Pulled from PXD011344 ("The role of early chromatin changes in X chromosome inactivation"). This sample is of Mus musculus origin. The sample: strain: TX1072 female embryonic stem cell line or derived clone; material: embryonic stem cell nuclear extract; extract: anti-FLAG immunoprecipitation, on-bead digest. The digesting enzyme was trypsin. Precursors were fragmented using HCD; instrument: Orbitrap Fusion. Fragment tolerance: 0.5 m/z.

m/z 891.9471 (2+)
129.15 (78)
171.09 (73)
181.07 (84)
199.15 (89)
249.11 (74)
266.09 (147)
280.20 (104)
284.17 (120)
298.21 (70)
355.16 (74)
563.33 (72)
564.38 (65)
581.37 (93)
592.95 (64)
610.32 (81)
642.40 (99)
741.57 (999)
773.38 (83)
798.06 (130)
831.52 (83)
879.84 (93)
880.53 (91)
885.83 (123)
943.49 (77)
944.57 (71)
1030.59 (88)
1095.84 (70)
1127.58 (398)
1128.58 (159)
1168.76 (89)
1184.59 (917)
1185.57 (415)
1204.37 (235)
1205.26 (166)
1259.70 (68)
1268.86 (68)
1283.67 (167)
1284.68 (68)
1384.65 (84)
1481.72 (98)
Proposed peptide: TSLPTVGPSGLYSSSSSR
Conf.: confident, 99%
Modifications: none
Chemical formula: C75H123N21O29
Precursor error: +0.1 ppm
Intensity explained: 68%
Cleavages seen: 10 of 17
Protein: Activating transcription factor 7-interacting protein 1 (Atf7ip, Q7TT18)
Protein positions: 921-938
Organism: Mus musculus
Neutral mass: 1781.880 Da
Residues whose order the peaks leave open: T1-S2, G10-L11, S13-R18
Peak assignments:
129.15 (78) <unknown>
171.09 (73) <b2-18>
181.07 (84) <unknown>
199.15 (89) <unknown>
249.11 (74) <unknown>
266.09 (147) <unknown>
280.20 (104) <unknown>
284.17 (120) <b3-18>
298.21 (70) <unknown>
355.16 (74) <unknown>
563.33 (72) <unknown>
564.38 (65) <unknown>
581.37 (93) <b6-18>
592.95 (64) <y12^2+>
610.32 (81) <y6>
642.40 (99) <y13^2+>
741.57 (999) <y15^2+>
773.38 (83) <y7>
798.06 (130) <y16^2+>
831.52 (83) <unknown>
879.84 (93) <unknown>
880.53 (91) <unknown>
885.83 (123) <unknown>
943.49 (77) <y9>
944.57 (71) <unknown>
1030.59 (88) <y10>
1095.84 (70) <unknown>
1127.58 (398) <y11>
1128.58 (159) <y11 isotope>
1168.76 (89) <unknown>
1184.59 (917) <y12>
1185.57 (415) <y12 isotope>
1204.37 (235) <unknown>
1205.26 (166) <unknown>
1259.70 (68) <unknown>
1268.86 (68) <unknown>
1283.67 (167) <y13>
1284.68 (68) <y13 isotope>
1384.65 (84) <y14>
1481.72 (98) <y15>